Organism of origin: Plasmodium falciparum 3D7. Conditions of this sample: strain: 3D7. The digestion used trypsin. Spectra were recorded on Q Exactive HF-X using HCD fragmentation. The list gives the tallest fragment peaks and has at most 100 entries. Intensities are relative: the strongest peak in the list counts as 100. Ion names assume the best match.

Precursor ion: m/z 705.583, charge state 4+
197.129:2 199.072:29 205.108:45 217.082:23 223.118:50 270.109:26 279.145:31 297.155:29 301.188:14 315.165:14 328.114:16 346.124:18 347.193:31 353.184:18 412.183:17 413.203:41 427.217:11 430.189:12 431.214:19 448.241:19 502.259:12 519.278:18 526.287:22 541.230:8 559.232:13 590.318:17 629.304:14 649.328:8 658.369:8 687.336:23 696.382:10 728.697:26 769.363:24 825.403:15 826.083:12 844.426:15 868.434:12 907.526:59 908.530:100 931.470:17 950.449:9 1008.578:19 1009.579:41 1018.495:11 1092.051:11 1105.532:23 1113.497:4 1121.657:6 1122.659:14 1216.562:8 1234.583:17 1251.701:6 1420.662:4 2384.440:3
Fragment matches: 347.19: y3+ +AEK; 950.45: y17++; 1092.05: y20++ +GLL; 217.08: b2+ +[Acetyl]-SS; 346.12: b3+ +E; 825.40: b14++; 199.07: b2-H2O+; 328.11: b3-H2O+
Proposed sequence: [Acetyl]-SSEYQGLLNSKDREDESNGAHLAEK (0.90)
Formula: C116H183N35O47
Explained intensity: 14%
Bond coverage: 6 of 24
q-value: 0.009
Protein: COPI associated protein (PF3D7_1409400, Q8IM01)
Position in protein: 2-26
Taxon: Plasmodium falciparum
Precursor neutral mass: 2818.303 Da
Stretches of unproven order: S1-S2, Y4-Q5, G6-L8, N9-E14, D15-L22, A23-K25